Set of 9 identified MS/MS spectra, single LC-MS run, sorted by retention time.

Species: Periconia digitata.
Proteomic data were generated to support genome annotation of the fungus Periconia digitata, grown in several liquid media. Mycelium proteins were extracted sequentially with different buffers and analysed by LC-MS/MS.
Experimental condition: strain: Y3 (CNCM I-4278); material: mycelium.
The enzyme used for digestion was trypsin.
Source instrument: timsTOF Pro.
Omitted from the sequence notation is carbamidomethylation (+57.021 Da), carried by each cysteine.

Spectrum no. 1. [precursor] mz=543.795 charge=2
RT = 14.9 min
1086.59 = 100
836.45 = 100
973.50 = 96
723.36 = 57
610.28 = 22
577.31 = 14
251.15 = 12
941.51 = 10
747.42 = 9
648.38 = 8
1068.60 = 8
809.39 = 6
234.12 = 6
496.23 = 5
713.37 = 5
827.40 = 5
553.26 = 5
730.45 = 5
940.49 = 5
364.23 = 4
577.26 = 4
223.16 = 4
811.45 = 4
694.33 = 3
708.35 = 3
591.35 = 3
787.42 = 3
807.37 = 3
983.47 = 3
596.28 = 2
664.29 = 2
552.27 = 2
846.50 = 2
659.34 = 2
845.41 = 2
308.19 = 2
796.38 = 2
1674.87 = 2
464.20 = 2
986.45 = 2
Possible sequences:
- IHILGGGYEK (99%)
Mods: none
Theoretical neutral mass: 1085.5869 Da
Peak identities:
y4 496.23
y5 553.26
y6 610.28
y7 723.36
y8 836.45
y9 973.50
b3 364.23
b7 648.38
b8 811.45
b9 940.49
a2 223.16
precursor 1086.59

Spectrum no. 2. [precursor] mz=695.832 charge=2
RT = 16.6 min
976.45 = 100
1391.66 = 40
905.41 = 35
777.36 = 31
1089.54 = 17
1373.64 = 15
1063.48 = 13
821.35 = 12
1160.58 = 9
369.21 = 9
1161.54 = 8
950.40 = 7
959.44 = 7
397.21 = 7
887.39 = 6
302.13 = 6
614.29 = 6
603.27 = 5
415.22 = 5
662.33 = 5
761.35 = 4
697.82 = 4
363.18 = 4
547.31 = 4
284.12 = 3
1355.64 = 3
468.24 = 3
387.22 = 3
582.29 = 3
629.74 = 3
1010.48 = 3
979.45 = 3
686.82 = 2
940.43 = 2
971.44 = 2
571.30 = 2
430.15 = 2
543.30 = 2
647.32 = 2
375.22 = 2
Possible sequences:
- ETAIAQDDALSEK (99%)
Mods: none
Theoretical neutral mass: 1389.6624 Da
Peak identities:
y3 363.18
y5 547.31
y6 662.33
y7 777.36
y8 905.41
y9 976.45
y10 1089.54
y11 1160.58
b3 302.13
b4 415.22
y9-NH3 959.44
b4-H2O 397.21
b5-H2O 468.24
b10-H2O 1010.48
a4 387.22
precursor-H2O++ 686.82
internal-AQDD 430.15

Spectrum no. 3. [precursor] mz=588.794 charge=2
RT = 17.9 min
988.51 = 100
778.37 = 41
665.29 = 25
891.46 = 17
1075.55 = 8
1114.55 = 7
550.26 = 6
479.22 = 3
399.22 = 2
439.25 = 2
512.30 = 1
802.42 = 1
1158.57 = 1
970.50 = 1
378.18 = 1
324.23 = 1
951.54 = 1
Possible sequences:
- TSPLIDATCAK (99%)
Mods: only the fixed ones
Theoretical neutral mass: 1175.5856 Da
Peak identities:
y3 378.18
y4 479.22
y5 550.26
y6 665.29
y7 778.37
y8 891.46
y9 988.51
y10 1075.55
b4 399.22
b5 512.30
y9-H2O 970.50
internal-PLI 324.23
internal-PLID 439.25

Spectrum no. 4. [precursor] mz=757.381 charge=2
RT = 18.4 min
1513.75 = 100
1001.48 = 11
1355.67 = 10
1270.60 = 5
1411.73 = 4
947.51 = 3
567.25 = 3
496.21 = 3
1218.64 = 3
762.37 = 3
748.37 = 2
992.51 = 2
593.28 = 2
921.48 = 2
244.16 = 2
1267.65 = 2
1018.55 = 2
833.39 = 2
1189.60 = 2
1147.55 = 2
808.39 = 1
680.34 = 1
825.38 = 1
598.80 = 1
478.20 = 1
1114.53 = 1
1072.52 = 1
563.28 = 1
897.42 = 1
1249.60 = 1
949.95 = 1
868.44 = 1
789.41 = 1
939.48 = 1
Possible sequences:
- TGHAEALQIAYDPK (99%)
Mods: none
Theoretical neutral mass: 1512.7573 Da
Peak identities:
y2 244.16
y5 593.28
y8 947.51
y9 1018.55
y11 1218.64
y12 1355.67
b5 496.21
b6 567.25
b7 680.34
b8 808.39
b9 921.48
b10 992.51
b12 1270.60
b5-H2O 478.20
precursor-H2O++ 748.37
precursor 1513.75
Probably mixed in: LASVPSGGAGAAAGGAAPAAGGAAEETK, 3+, precursor 756.37. Ions: y9 833.39, b12 939.48, y11 1001.48, y12 1072.52

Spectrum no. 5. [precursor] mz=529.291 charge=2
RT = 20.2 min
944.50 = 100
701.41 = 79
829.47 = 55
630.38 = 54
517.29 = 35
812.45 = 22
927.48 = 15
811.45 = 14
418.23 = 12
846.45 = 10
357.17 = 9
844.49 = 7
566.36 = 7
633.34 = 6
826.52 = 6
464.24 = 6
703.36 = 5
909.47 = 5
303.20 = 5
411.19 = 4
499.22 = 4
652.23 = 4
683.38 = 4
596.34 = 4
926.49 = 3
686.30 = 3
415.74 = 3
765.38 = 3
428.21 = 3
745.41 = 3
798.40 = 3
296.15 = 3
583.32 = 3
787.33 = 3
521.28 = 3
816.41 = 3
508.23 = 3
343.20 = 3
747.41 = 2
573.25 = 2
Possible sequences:
- IDQALVDGVK (99%)
Mods: none
Theoretical neutral mass: 1056.5815 Da
Peak identities:
y3 303.20
y4 418.23
y5 517.29
y6 630.38
y7 701.41
y8 829.47
y9 944.50
b3 357.17
b4 428.21
y8-NH3 812.45
y9-H2O 926.49
y9-NH3 927.48
y9-NH3++ 464.24

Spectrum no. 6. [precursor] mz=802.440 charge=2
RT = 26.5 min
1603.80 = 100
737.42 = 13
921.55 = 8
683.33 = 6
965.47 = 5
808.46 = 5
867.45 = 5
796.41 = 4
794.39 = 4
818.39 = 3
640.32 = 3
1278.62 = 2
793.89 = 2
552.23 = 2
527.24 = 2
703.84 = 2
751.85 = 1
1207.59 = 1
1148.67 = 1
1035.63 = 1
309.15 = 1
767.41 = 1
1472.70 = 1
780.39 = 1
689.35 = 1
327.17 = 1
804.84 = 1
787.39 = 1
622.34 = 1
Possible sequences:
- APEASNIIAPTPVAPR (90%)
Mods: none
Theoretical neutral mass: 1602.8730 Da
Peak identities:
y7 737.42
y8 808.46
y9 921.55
y11 1148.67
b7 683.33
b8 796.41
b9 867.45
b6-H2O 552.23

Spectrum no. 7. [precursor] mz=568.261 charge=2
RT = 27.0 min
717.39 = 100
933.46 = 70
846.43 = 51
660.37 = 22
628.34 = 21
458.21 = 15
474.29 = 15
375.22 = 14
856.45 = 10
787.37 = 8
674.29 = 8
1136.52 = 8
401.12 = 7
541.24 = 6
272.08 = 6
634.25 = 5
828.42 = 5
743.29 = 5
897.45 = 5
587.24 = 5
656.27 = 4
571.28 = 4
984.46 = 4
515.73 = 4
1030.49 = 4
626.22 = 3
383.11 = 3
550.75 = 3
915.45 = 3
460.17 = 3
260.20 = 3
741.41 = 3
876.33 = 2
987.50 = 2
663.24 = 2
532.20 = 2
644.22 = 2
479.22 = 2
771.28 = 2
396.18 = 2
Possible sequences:
- DSSEGWVDIK (99%)
Mods: none
Theoretical neutral mass: 1134.5193 Da
Peak identities:
y2 260.20
y3 375.22
y4 474.29
y5 660.37
y6 717.39
y7 846.43
y8 933.46
b8 876.33
y7-H2O 828.42
y8-H2O 915.45
b3-H2O 272.08
b4-H2O 401.12
b6-H2O 644.22
b7-H2O 743.29

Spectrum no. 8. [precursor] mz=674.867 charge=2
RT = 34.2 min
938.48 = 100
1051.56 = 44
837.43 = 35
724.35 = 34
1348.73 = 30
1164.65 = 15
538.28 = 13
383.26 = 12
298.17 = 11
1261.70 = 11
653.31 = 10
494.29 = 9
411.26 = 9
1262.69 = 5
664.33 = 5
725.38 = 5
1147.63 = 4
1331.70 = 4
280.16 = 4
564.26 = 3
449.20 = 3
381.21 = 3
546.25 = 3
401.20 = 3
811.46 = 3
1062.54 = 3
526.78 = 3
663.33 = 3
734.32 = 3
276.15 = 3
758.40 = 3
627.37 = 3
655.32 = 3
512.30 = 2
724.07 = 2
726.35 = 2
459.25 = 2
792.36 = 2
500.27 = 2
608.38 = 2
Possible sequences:
- SPLITIADYVEK (99%)
Mods: none
Theoretical neutral mass: 1347.7286 Da
Peak identities:
y2 276.15
y4 538.28
y5 653.31
y6 724.35
y7 837.43
y8 938.48
y9 1051.56
y10 1164.65
y11 1261.70
b3 298.17
b4 411.26
b5 512.30
y10-NH3 1147.63
b5-H2O 494.29
a4 383.26
precursor 1348.73
internal-ADYV 449.20

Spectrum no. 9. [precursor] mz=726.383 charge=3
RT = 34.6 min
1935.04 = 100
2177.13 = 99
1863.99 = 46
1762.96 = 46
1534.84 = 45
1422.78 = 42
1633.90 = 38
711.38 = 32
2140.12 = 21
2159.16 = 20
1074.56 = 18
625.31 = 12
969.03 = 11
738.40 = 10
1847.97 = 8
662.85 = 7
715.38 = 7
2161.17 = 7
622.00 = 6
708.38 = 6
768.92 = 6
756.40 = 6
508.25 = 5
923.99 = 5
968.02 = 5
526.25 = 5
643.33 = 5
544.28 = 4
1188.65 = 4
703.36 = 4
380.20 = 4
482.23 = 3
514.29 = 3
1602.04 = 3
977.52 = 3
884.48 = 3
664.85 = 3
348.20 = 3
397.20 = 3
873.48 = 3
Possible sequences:
- ELATEVLPHLPTAVEESTLK (90%)
Mods: none
Theoretical neutral mass: 2176.1627 Da
Peak identities:
y9 977.52
y10 1074.56
y12++ 662.85
y13++ 711.38
y14 1534.84
y15 1633.90
y16 1762.96
y17 1863.99
y18 1935.04
y18++ 968.02
b6 643.33
b7 756.40
y16-NH3++ 873.48
y17-NH3++ 923.99
b4-H2O 397.20
b5-H2O 526.25
b6-H2O 625.31
b7-H2O 738.40